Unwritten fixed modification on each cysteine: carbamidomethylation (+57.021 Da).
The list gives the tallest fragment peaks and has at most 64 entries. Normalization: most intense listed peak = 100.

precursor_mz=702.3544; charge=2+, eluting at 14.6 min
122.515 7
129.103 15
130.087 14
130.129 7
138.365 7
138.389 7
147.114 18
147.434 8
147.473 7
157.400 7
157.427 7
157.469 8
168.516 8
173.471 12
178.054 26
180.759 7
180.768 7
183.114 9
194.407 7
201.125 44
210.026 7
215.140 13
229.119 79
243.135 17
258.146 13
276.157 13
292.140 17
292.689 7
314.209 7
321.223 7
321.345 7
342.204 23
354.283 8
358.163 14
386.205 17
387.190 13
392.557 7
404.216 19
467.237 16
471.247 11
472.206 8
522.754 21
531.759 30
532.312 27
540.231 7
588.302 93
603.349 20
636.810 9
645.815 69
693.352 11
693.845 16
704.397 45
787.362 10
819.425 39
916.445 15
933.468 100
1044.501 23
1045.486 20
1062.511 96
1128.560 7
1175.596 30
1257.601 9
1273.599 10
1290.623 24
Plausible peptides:
1. IDIENDTAKQEK 99%
Monoisotopic mass: 1402.6940 Da
Mass error: +0.2 ppm
Bonds covered: 11 of 11
From protein: Sec-independent protein translocase protein TatA (E, Q1Q688)
Position in protein: 64-75
Neutral mass: 1402.694 Da
Order not fixed by the main ion series: none
Marked peaks:
129.103 y1-H2O
130.087 y1-NH3
147.114 y1
201.125 a2
215.140 internal IE-CO
229.119 b2
243.135 internal IE
258.146 y2-H2O
276.157 y2
314.209 a3
342.204 b3
358.163 internal DIE
386.205 y3-H2O
387.190 y3-NH3
404.216 y3
467.237 y8 2+
471.247 b4
472.206 internal DIEN
522.754 y9-H2O 2+
531.759 y9 2+
532.312 y4
588.302 y10 2+
603.349 y5
636.810 y11-H2O 2+
645.815 y11 2+
693.352 precursor-H2O 2+
693.845 precursor-NH3 2+
704.397 y6
819.425 y7
916.445 y8-NH3
933.468 y8
1044.501 y9-H2O
1045.486 y9-NH3
1062.511 y9
1128.560 b10
1175.596 y10
1257.601 b11
1273.599 y11-NH3
1290.623 y11

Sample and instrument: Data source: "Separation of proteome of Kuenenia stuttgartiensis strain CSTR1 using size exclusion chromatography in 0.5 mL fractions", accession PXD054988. Organism of origin: Candidatus Kuenenia stuttgartensis. Recorded for this sample: run type: fraction series; strain: CSTR1; material: cell extract; extract: size exclusion fraction F4 (0.5 mL); fraction: F4. Proteins were proteolysed with trypsin. For these measurements the instrument was Orbitrap Fusion and fragmentation was done by HCD.